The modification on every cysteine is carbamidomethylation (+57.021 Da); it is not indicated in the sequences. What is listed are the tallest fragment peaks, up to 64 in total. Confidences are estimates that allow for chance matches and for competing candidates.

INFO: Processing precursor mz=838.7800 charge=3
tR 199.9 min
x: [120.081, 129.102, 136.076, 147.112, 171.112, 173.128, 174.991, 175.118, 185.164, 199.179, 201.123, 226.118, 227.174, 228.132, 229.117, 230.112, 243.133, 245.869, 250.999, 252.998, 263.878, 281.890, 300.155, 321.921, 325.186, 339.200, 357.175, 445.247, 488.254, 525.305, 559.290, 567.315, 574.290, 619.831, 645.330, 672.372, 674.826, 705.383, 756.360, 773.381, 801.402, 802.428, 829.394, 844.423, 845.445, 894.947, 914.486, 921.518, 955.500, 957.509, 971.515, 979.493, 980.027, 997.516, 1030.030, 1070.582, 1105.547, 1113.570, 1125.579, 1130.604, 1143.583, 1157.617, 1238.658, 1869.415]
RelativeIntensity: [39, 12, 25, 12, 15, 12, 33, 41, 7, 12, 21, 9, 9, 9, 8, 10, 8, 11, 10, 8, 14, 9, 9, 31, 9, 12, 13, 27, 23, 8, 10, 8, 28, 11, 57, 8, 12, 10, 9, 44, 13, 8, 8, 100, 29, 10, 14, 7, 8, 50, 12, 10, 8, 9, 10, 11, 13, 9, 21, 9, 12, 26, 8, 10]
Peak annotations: 171.112 [internal LG], 173.128 [internal TV-CO], 175.118 [y1+], 199.179 [internal LL-CO], 201.123 [internal TV], 227.174 [internal LL], 229.117 [internal VE], 230.112 [b3+], 243.133 [internal EL], 300.155 [internal ELG], 325.186 [b4-H2O+], 445.247 [y4+], 525.305 [b6-H2O+], 574.290 [y5+], 645.330 [y6+], 756.360 [y7-NH3+], 773.381 [y7+], 801.402 [b8+], 844.423 [y8+], 914.486 [b9+], 957.509 [y9+], 971.515 [b10+], 1070.582 [y10+], 1125.579 [b12-H2O+], 1143.583 [b12+], 1157.617 [y11+], 1238.658 [b13-H2O+]
Candidates, best first:
* AGTLTVEELGATLTSLLAQAQ[Deamidated]AQAR - very high
Mods: deamidation on Q21
Monoisotopic mass: 2513.3337 Da
Cleavages seen: 14 of 24
Source protein: Epiplakin (EPPK1, P58107)
Precursor neutral mass: 2513.318 Da

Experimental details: Sample species: Homo sapiens. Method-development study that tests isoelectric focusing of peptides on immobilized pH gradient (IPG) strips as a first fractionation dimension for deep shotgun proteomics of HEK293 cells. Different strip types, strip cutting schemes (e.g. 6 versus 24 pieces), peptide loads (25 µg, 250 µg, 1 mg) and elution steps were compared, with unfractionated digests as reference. Sample conditions: run type: fraction series; strain: HEK293; material: cells; dose: 1 mg peptide; fraction: 02. Proteolytic enzyme: trypsin. Fragmentation: HCD.